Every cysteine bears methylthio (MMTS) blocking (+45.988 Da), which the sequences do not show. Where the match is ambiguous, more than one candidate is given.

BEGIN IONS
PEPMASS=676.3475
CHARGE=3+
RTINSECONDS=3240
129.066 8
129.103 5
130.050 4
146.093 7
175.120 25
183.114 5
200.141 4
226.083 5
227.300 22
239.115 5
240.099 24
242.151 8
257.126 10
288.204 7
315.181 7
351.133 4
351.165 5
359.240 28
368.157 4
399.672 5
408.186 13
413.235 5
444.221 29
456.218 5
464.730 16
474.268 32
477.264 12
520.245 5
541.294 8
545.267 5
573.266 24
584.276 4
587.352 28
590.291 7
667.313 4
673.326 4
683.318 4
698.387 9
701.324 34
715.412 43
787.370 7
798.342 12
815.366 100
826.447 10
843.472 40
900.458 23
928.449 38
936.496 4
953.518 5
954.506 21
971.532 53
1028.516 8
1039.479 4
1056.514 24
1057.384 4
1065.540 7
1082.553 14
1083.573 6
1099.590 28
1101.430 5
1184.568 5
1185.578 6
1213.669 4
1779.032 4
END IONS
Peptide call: RSAEEQNLQQQQLDALR (confidence 99%)
Modifications: none
Elemental formula: C82H139N29O31
Calculated mass: 2026.0192 Da
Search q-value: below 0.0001
Observed mass: 2026.021 Da
Order not shown by the fragments: R1-A3
Fragment ions: y1 175.120, internal LQ 242.151, internal QQ 257.126, y2 288.204, b3 315.181, b6++ 351.165, y3 359.240, b7-NH3++ 399.672, b7++ 408.186, y7-H2O++ 413.235, b4 444.221, b8-NH3++ 456.218, b8++ 464.730, y4 474.268, y8-H2O++ 477.264, b9-NH3++ 520.245, y9-H2O++ 541.294, a5 545.267, b5 573.266, b10-NH3++ 584.276, y5 587.352, a6 673.326, b6-H2O 683.318, y6-NH3 698.387, b6 701.324, y6 715.412, a7 787.370, b7-NH3 798.342, b7 815.366, y7-NH3 826.447, y7 843.472, a8 900.458, b8 928.449, y8-H2O 953.518, y8-NH3 954.506, y8 971.532, a9 1028.516, b9-NH3 1039.479, b9 1056.514, y9-NH3 1082.553, y9 1099.590, b10 1184.568, b10 isotope 1185.578

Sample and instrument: This one is from Arabidopsis thaliana. Sample details: strain: Col-0; material: seedlings, 7-day-old; extract: streptavidin pull-down of biotinylated proteins, on-bead trypsin digest. The proteins underwent trypsin digestion. MS/MS on Orbitrap Exploris 480, fragmentation by HCD.